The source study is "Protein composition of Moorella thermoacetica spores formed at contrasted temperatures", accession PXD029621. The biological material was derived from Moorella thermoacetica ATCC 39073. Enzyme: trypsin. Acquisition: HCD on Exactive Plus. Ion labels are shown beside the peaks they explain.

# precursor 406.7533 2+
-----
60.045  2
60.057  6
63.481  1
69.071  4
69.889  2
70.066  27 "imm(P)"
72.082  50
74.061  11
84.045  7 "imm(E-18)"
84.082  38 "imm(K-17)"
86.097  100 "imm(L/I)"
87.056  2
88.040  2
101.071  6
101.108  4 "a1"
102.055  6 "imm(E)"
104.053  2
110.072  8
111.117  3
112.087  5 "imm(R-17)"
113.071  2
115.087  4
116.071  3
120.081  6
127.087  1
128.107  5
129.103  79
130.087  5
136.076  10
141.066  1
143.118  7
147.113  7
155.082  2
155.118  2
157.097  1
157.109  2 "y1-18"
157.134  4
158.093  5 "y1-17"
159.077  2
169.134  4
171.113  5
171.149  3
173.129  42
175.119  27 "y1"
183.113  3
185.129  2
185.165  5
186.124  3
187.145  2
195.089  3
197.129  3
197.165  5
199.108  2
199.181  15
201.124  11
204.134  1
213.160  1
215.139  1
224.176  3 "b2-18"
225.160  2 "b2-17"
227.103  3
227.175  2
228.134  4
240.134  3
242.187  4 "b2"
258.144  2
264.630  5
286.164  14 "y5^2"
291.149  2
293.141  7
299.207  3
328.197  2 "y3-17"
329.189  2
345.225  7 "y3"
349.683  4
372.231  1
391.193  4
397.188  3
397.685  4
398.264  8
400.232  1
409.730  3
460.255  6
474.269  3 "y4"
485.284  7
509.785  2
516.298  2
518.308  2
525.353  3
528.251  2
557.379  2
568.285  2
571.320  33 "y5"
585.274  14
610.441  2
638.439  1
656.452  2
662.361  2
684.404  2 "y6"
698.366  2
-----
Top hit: KLPELGR
Conf.: 99%
Elemental formula: C36H65N11O10 | Theoretical neutral mass: 811.4916 Da | Intensity explained: 39% | Backbone bonds with an ion: 5 of 6 | Neutral mass: 811.492 Da | Residues the ladder does not order: L5-G6